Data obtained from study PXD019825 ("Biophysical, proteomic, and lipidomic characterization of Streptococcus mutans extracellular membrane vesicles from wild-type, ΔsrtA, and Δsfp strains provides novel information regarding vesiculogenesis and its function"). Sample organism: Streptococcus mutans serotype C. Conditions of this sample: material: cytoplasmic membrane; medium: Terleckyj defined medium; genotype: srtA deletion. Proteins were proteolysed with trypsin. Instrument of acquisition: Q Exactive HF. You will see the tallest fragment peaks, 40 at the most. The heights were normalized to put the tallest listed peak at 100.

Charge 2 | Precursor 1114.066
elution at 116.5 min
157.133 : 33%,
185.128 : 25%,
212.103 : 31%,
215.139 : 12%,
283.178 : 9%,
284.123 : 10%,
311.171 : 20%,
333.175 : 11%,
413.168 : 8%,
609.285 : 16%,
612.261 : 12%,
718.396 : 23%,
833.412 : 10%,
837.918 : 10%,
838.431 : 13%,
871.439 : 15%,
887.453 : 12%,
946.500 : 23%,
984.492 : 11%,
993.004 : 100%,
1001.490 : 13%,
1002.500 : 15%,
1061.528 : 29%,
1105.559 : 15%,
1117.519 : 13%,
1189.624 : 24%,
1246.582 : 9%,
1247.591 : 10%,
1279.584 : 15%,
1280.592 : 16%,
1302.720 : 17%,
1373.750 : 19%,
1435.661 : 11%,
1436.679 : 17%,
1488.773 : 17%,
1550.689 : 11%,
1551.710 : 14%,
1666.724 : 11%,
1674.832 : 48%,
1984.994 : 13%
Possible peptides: {"EIPNVGEDALKDLDEMGIIR": "very high, 99%"}
Modified residues: none
Formula: C95H159N25O34S
Bonds covered: 11 of 19
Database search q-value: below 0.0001
Protein: DNA-directed RNA polymerase subunit beta (rpoB, Q8DS46)
Taxon: Streptococcus mutans
Residues whose order the peaks leave open: E1-I2, P3-N4, G6-E7, E15-R20
Fragment assignments:
| m/z | ion |
|---|---|
| 718.40 | y6 |
| 833.41 | y7 |
| 946.50 | y8 |
| 1061.53 | y9 |
| 1189.62 | y10 |
| 1302.72 | y11 |
| 1373.75 | y12 |
| 1488.77 | y13 |
| 1674.83 | y15 |
| 837.92 | y15(2+) |
| 887.45 | y16(2+) |
| 1984.99 | y18 |
| 993.00 | y18(2+) |
| 984.49 | y18-NH3(2+) |
| 215.14 | a2 |
| 1105.56 | p-NH3(2+) |
| 157.13 | AL-CO internal |
| 185.13 | AL internal |
| 212.10 | PN internal |
| 311.17 | PNV internal |
| 612.26 | PNVGED internal |